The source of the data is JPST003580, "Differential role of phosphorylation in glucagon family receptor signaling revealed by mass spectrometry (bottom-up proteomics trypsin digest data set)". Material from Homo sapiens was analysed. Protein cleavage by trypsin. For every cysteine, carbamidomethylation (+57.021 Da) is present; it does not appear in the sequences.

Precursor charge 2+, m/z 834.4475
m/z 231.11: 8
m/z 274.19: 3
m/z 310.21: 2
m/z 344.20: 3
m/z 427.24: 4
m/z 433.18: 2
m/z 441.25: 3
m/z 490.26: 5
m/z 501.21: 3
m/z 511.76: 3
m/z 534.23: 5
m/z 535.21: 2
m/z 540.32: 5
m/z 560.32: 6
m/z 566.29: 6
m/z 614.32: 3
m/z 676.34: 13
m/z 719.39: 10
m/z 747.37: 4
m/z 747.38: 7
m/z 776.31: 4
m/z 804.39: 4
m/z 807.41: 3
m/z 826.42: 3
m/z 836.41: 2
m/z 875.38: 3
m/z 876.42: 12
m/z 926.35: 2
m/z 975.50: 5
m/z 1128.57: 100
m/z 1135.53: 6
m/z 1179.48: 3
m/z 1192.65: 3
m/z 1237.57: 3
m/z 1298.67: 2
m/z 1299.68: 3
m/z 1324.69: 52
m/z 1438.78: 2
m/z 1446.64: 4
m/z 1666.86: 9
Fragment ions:
* 231.11 = b2
* 274.19 = y2
* 310.21 = internal IPV
* 344.20 = b3
* 441.25 = b4
* 540.32 = b5
* 560.32 = y5
* 614.32 = y12²⁺
* 719.39 = y14²⁺
* 804.39 = y7
* 1128.57 = y11
* 1324.69 = y13
Rank 1: VMIPVPAGVEDGQTVR - 0.90
Modifications: none
Chemical formula: C72H122N20O23S
Order not shown by the fragments: V1-M2, P6-V9, E10-D11, G12-T14, V15-R16